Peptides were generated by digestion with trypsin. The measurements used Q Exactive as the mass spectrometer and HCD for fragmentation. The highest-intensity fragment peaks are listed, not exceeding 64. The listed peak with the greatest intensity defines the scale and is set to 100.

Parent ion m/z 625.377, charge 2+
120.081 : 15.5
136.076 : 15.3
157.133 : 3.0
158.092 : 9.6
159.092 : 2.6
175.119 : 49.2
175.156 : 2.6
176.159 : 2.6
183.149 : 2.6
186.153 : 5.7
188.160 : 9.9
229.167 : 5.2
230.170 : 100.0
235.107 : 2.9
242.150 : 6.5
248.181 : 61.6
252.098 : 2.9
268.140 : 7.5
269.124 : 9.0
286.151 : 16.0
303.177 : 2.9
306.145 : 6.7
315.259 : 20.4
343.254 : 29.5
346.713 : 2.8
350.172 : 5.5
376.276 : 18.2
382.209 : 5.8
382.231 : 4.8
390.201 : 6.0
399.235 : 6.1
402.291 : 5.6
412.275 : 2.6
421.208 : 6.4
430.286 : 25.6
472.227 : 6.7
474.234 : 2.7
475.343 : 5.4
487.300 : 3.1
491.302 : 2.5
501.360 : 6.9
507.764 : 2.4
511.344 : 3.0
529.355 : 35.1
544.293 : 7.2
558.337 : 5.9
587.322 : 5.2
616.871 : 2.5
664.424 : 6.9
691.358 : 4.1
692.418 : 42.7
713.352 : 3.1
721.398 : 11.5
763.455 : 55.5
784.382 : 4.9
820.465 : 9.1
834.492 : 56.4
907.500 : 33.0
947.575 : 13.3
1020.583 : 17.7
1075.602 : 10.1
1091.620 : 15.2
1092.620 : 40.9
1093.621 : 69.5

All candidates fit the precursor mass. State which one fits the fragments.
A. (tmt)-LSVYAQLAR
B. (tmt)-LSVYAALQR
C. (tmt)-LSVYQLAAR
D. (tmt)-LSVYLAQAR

B
b and y ion matches: 11 for A, 14 for B, 9 for C and 9 for D.

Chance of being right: 99%
Labelled peaks: 136.076 (immonium Y), 158.092 (y1-NH3), 175.119 (y1), 230.170 (tag ion), 235.107 (internal-YA), 242.150 (internal-LQ), 286.151 (y2-NH3), 303.177 (y2), 306.145 (internal-YAA), 315.259 (a1), 343.254 (b1), 350.172 (internal-SVY), 399.235 (y3-NH3), 402.291 (a2), 412.275 (b2-H2O), 421.208 (internal-SVYA), 430.286 (b2), 487.300 (y4), 501.360 (a3), 511.344 (b3-H2O), 529.355 (b3), 558.337 (y5), 664.424 (a4), 692.418 (b4), 721.398 (y6), 763.455 (b5), 820.465 (y7), 834.492 (b6), 907.500 (y8), 947.575 (b7)